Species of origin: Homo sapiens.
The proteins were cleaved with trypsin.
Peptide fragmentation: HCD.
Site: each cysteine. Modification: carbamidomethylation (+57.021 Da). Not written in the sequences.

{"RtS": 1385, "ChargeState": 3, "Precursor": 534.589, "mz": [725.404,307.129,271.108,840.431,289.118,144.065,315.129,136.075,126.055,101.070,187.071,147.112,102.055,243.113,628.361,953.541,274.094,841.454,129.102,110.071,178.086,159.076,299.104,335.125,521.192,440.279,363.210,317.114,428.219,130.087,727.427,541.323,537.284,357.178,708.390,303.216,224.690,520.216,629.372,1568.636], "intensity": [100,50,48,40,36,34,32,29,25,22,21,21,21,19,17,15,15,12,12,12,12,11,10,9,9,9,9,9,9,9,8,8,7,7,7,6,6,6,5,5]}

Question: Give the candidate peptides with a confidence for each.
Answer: [+42.0106]-EYGEQIDPSTHRK
ID confidence: 99%

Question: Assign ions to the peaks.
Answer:
m/z 101.070: immonium Q
m/z 102.055: immonium E
m/z 110.071: immonium H
m/z 129.102: y1-H2O
m/z 130.087: y1-NH3
m/z 136.075: immonium Y
m/z 144.065: a1
m/z 147.112: y1
m/z 159.076: internal GE-CO
m/z 187.071: internal GE
m/z 303.216: y2
m/z 307.129: a2
m/z 315.129: internal GEQ
m/z 317.114: b2-H2O
m/z 335.125: b2
m/z 357.178: internal QID
m/z 363.210: y6 2+
m/z 428.219: internal GEQI
m/z 440.279: y3
m/z 521.192: b4
m/z 541.323: y4
m/z 628.361: y5
m/z 708.390: y6-NH3
m/z 725.404: y6
m/z 840.431: y7
m/z 953.541: y8

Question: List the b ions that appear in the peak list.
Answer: b2 and b4.

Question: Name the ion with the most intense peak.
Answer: The signal at m/z 725.404 corresponds to y6, namely the last 6 residues (PSTHRK), charge 1+.